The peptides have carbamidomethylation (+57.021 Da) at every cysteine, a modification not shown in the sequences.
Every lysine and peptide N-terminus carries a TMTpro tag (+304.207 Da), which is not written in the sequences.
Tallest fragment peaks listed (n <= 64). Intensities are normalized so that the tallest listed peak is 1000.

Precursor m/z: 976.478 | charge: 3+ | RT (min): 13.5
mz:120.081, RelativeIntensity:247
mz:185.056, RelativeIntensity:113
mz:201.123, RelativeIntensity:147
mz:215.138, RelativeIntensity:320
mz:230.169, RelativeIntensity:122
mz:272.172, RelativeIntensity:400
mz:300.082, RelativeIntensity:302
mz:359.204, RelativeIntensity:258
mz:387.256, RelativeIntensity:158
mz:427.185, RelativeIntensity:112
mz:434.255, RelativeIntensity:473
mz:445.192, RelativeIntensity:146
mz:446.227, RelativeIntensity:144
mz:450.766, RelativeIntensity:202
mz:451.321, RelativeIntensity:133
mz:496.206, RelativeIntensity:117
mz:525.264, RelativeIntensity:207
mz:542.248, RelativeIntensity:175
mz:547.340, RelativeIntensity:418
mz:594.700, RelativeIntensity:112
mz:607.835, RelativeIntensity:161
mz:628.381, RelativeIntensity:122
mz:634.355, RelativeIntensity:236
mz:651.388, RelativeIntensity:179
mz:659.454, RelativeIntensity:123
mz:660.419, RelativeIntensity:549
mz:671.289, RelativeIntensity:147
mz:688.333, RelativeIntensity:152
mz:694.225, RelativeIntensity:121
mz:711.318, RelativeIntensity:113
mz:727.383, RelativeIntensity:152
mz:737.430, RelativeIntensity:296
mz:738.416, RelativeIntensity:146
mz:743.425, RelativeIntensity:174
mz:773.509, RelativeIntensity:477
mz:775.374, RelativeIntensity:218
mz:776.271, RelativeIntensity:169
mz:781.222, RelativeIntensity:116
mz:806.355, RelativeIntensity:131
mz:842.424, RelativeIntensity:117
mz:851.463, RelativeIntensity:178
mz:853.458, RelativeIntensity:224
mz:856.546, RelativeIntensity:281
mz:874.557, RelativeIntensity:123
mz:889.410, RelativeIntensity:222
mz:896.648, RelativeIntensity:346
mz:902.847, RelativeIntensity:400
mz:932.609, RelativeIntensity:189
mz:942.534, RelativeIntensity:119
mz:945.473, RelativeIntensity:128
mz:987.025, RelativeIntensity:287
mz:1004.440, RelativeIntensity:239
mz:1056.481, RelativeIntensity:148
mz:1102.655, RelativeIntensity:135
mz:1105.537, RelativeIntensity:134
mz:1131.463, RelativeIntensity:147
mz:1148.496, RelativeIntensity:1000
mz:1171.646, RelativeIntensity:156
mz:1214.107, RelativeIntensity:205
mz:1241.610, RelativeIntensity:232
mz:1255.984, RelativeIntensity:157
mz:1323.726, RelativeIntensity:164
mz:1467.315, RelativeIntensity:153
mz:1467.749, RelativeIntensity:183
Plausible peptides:
1. ELLLTLDDSFNDVGSDNSNQSSPR: near certain, 99%
PTMs: only the fixed ones
Cleavages seen: 14 of 23
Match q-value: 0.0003
Organism: Homo sapiens
Neutral mass: 2926.412 Da
Residues the ladder does not order: L6-D7, D8-V13, G14-S15, N19-Q20, P23-R24
Assignments:
mz:120.081, RelativeIntensity:247, ion:Imm-F
mz:185.056, RelativeIntensity:113, ion:unassigned
mz:201.123, RelativeIntensity:147, ion:unassigned
mz:215.138, RelativeIntensity:320, ion:unassigned
mz:230.169, RelativeIntensity:122, ion:unassigned
mz:272.172, RelativeIntensity:400, ion:y2
mz:300.082, RelativeIntensity:302, ion:unassigned
mz:359.204, RelativeIntensity:258, ion:y3
mz:387.256, RelativeIntensity:158, ion:unassigned
mz:427.185, RelativeIntensity:112, ion:unassigned
mz:434.255, RelativeIntensity:473, ion:b1
mz:445.192, RelativeIntensity:146, ion:TLDD internal
mz:446.227, RelativeIntensity:144, ion:y4
mz:450.766, RelativeIntensity:202, ion:unassigned
mz:451.321, RelativeIntensity:133, ion:unassigned
mz:496.206, RelativeIntensity:117, ion:unassigned
mz:525.264, RelativeIntensity:207, ion:unassigned
mz:542.248, RelativeIntensity:175, ion:unassigned
mz:547.340, RelativeIntensity:418, ion:b2
mz:594.700, RelativeIntensity:112, ion:unassigned
mz:607.835, RelativeIntensity:161, ion:unassigned
mz:628.381, RelativeIntensity:122, ion:unassigned
mz:634.355, RelativeIntensity:236, ion:unassigned
mz:651.388, RelativeIntensity:179, ion:unassigned
mz:659.454, RelativeIntensity:123, ion:unassigned
mz:660.419, RelativeIntensity:549, ion:b3
mz:671.289, RelativeIntensity:147, ion:unassigned
mz:688.333, RelativeIntensity:152, ion:y6
mz:694.225, RelativeIntensity:121, ion:unassigned
mz:711.318, RelativeIntensity:113, ion:unassigned
mz:727.383, RelativeIntensity:152, ion:unassigned
mz:737.430, RelativeIntensity:296, ion:unassigned
mz:738.416, RelativeIntensity:146, ion:unassigned
mz:743.425, RelativeIntensity:174, ion:unassigned
mz:773.509, RelativeIntensity:477, ion:b4
mz:775.374, RelativeIntensity:218, ion:y7
mz:776.271, RelativeIntensity:169, ion:unassigned
mz:781.222, RelativeIntensity:116, ion:unassigned
mz:806.355, RelativeIntensity:131, ion:unassigned
mz:842.424, RelativeIntensity:117, ion:unassigned
mz:851.463, RelativeIntensity:178, ion:unassigned
mz:853.458, RelativeIntensity:224, ion:unassigned
mz:856.546, RelativeIntensity:281, ion:b5-H2O
mz:874.557, RelativeIntensity:123, ion:b5
mz:889.410, RelativeIntensity:222, ion:y8
mz:896.648, RelativeIntensity:346, ion:unassigned
mz:902.847, RelativeIntensity:400, ion:unassigned
mz:932.609, RelativeIntensity:189, ion:unassigned
mz:942.534, RelativeIntensity:119, ion:unassigned
mz:945.473, RelativeIntensity:128, ion:unassigned
mz:987.025, RelativeIntensity:287, ion:unassigned
mz:1004.440, RelativeIntensity:239, ion:y9
mz:1056.481, RelativeIntensity:148, ion:unassigned
mz:1102.655, RelativeIntensity:135, ion:b7
mz:1105.537, RelativeIntensity:134, ion:unassigned
mz:1131.463, RelativeIntensity:147, ion:y11-NH3
mz:1148.496, RelativeIntensity:1000, ion:y11
mz:1171.646, RelativeIntensity:156, ion:unassigned
mz:1214.107, RelativeIntensity:205, ion:unassigned
mz:1241.610, RelativeIntensity:232, ion:unassigned
mz:1255.984, RelativeIntensity:157, ion:unassigned
mz:1323.726, RelativeIntensity:164, ion:unassigned
mz:1467.315, RelativeIntensity:153, ion:unassigned
mz:1467.749, RelativeIntensity:183, ion:unassigned

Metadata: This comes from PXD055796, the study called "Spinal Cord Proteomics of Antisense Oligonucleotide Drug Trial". The sample material stems from Homo sapiens. Proteolysis was carried out with trypsin. The instrument was Orbitrap Astral, and the fragmentation method was HCD.